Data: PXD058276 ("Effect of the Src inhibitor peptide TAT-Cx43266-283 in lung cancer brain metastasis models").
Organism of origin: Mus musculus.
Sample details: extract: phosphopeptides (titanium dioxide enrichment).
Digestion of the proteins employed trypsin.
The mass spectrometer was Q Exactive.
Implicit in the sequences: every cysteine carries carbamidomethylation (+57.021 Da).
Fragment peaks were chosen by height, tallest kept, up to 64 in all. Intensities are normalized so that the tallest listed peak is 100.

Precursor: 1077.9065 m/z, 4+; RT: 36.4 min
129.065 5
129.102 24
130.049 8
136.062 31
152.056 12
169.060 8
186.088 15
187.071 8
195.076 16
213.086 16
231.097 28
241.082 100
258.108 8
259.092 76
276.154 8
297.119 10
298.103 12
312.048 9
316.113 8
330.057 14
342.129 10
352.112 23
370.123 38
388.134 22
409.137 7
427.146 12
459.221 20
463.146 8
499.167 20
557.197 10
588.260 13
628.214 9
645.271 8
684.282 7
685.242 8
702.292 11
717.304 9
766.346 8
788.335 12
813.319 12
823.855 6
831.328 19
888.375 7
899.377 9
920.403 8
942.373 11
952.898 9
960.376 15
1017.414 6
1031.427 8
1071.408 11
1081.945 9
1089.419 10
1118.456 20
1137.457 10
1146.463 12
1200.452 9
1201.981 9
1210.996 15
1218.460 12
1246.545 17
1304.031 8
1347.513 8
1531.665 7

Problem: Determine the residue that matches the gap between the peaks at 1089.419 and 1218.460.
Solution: gap=129.041; residue=glutamate (E); residue mass=129.043

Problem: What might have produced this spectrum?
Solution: EEEEEGEKEEEEEGQEEEEEEDEGVKSDQAEEGGS(+79.97)EK (98%)

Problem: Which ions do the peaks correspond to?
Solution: 276.154 (y2), 557.197 (y5), 259.092 (b2), 388.134 (b3), 960.376 (b8), 1089.419 (b9), 1218.460 (b10), 1347.513 (b11), 129.102 (y1-H2O), 459.221 (y5-H3PO4), 588.260 (y6-H3PO4), 717.304 (y7-H3PO4), 788.335 (y8-H3PO4), 1031.427 (y10-H3PO4), 1118.456 (y11-H3PO4), 1246.545 (y12-H3PO4), 766.346 (y15-H3PO4++), 823.855 (y16-H3PO4++), 888.375 (y17-H3PO4++), 952.898 (y18-H3PO4++), 1017.414 (y19-H3PO4++), 1081.945 (y20-H3PO4++), 1146.463 (y21-H3PO4++), 1210.996 (y22-H3PO4++), 241.082 (b2-H2O), 370.123 (b3-H2O), 499.167 (b4-H2O), 628.214 (b5-H2O), 942.373 (b8-H2O), 1071.408 (b9-H2O), 1200.452 (b10-H2O), 231.097 (a2), 169.060 (int EG-H2O), 186.088 (int GQ), 187.071 (int EG), 258.108 (int QE), 298.103 (int EEG-H2O), 316.113 (int EEG)

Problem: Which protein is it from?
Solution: Neurofilament medium polypeptide (Nefm, P08553), residues 511 to 547.

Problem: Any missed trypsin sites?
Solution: 2, on the C-terminal side of K8 and K26.

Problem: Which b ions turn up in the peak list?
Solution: b2, b3, b8, b9, b10 and b11.